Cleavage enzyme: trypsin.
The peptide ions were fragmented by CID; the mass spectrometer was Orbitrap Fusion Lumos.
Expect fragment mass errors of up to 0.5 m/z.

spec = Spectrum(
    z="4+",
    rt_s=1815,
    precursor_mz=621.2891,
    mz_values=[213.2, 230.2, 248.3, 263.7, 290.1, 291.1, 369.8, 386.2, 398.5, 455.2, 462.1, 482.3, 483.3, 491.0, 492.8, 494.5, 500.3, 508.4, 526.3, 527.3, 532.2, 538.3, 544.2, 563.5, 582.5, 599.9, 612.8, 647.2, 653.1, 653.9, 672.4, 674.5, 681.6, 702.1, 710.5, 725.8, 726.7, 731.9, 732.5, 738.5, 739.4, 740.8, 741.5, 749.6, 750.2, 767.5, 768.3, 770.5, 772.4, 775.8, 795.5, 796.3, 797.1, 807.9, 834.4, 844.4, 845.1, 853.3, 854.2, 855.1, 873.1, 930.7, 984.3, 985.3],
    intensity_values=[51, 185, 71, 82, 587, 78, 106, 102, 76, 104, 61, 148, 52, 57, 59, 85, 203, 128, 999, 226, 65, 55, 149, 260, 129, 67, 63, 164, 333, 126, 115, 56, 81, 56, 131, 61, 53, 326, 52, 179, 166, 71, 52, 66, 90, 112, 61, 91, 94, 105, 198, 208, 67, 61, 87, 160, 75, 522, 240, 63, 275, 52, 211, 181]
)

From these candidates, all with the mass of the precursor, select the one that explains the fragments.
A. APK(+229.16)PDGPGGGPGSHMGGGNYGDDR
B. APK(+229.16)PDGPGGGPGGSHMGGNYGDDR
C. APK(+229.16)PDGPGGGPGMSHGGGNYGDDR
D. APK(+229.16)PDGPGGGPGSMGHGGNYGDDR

B - APK(+229.16)PDGPGGGPGGSHMGGNYGDDR. Matching the b and y ions to the spectrum gives 26 for A, 29 for B, 26 for C and 25 for D.

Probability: 0.99
Marked peaks: y2 = 290.1, y4 = 462.1, y7 = 796.3, y8 = 853.3, y9 = 984.3, y14++ = 710.5, y16++ = 767.5, y19++ = 873.1, y21+++ = 653.1, b3 = 526.3, b3++ = 263.7, b5 = 738.5, b5++ = 369.8, b6 = 795.5, b14++ = 681.6, b16+++ = 544.2, b22+++ = 731.9, b14-H2O++ = 672.4, y18++ or b17++ = 844.4, b3 13C = 527.3, y7 13C = 797.1, y8 13C = 854.2